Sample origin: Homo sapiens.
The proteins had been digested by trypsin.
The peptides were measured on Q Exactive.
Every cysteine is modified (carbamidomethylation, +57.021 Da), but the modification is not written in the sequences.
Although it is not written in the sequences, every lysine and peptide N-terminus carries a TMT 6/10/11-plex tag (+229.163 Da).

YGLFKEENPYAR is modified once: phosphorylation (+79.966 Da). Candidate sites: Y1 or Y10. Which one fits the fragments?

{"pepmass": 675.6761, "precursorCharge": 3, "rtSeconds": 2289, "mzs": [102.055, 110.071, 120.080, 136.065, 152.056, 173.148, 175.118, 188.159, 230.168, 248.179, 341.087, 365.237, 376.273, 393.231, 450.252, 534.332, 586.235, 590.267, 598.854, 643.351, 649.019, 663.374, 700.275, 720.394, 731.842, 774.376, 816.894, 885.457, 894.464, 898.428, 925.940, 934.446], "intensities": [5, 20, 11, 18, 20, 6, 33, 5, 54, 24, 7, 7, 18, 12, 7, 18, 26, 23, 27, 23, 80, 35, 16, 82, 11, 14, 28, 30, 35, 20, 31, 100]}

The modification resides on Y10; written in full, YGLFKEENPY(ph)AR. The fragment evidence, b(7)++ at 663.374, b(8)++ at 720.394 and y(11)++ at 816.894, agrees with Y10 but not with Y1.

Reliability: firm
Peak labels: 102.055 = Imm-E, 120.080 = Imm-F, 175.118 = y(1), 230.168 = intact tag, 365.237 = a(1), 393.231 = b(1), 450.252 = b(2), 534.332 = b(5)++, 586.235 = y(4), 598.854 = b(6)++, 663.374 = b(7)++, 700.275 = y(5), 720.394 = b(8)++, 731.842 = y(9)++, 816.894 = y(11)++